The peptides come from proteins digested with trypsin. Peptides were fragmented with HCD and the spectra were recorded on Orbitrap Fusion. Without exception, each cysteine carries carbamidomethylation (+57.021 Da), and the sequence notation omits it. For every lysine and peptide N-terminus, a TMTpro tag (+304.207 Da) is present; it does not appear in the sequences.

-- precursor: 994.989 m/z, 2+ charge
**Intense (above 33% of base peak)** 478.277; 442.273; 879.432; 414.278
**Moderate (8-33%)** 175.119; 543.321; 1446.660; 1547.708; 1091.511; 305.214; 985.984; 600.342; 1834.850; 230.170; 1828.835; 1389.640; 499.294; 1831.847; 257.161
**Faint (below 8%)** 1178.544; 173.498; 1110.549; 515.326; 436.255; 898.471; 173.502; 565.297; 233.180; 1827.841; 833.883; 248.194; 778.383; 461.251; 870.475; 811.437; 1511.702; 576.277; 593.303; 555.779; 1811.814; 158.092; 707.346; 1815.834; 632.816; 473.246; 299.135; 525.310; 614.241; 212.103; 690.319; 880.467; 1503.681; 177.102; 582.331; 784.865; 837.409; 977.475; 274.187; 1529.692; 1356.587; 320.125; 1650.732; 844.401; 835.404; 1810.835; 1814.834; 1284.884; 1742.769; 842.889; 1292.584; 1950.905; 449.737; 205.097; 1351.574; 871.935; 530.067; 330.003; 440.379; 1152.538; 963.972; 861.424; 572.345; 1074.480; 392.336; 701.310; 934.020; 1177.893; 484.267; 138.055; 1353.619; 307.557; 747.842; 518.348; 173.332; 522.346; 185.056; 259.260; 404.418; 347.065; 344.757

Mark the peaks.
y1 +R	175.119
y2 +V	274.187
y4 +GF	478.277
y5 +D	593.303
y6 +N	707.346
y7 +A	778.383
y8 +T	879.432
y10 +PD	1091.511
y11 +S	1178.544
y12 +N	1292.584
y13 +P	1389.640
y14 +G	1446.660
y15 +T	1547.708
b1 +H	442.273
b2 +T	543.321
b3 +G	600.342
b5 +PN	811.437
b6 +S	898.471
b8 +PD	1110.549
b8++	555.779
b12	1511.702
b13++ +G	784.865
y1-NH3	158.092
y2-NH3	257.161
y4-NH3	461.251
y5-NH3	576.277
y6-NH3	690.319
y8-H2O	861.424
y10-NH3	1074.480
y15-H2O	1529.692
b2-H2O	525.310
b3-H2O	582.331
b6-H2O	880.467
b10-H2O++	632.816
b12-NH3++	747.842
a1	414.278
a2	515.326
a3	572.345
a6	870.475
p-H2O++	985.984
internal-GF-CO	177.102
internal-GF	205.097
internal-PN	212.103
internal-PNS	299.135
internal-DGF	320.125
internal-PDTAND	614.241
intact tag	305.214

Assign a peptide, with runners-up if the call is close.
1. HTGPNSPDTANDGFVR (99%)